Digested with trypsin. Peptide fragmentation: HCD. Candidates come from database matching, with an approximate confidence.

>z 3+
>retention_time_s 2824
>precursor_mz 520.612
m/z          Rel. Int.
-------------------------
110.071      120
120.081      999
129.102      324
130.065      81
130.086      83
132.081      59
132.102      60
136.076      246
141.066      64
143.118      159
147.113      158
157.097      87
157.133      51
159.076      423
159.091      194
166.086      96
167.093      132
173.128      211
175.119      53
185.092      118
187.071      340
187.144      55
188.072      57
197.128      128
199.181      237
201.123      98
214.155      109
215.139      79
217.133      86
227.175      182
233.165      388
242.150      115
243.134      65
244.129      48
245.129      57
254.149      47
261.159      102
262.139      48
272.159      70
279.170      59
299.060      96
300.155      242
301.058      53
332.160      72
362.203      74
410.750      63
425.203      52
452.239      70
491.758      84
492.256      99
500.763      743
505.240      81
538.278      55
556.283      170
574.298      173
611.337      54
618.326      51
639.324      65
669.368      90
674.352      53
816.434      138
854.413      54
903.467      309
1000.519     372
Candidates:
  DAILFPSFIH(cam)SQK (confidence 45%)
  DALLFPSFIH(cam)SQK (confidence 45%)
The sequence fits with Ile and with Leu.
Fragment annotation, taking the likeliest candidate: imm(F) = 120.081, y8^2+ = 500.763, a2 = 159.076, int LF-CO = 233.165, y8 = 1000.519, b2 = 187.071, y1-H2O = 129.102, y7 = 903.467, b3 = 300.155, int IL-CO = 199.181, int IL = 227.175, y9^2+ = 574.298, y4 = 556.283, y1 = 147.113, y6 = 816.434, imm(H) = 110.071, int PS = 185.092, int LF = 261.159, y8-H2O^2+ iso1 = 492.256, y5 = 669.368, int PS-CO = 157.097, int FP-CO = 217.133, y8-H2O^2+ = 491.758, y1-NH3 = 130.086, y3 = 362.203, int FPS = 332.160, y7^2+ = 452.239, a3 = 272.159, int PSFIH(cam) = 639.324, int FP = 245.129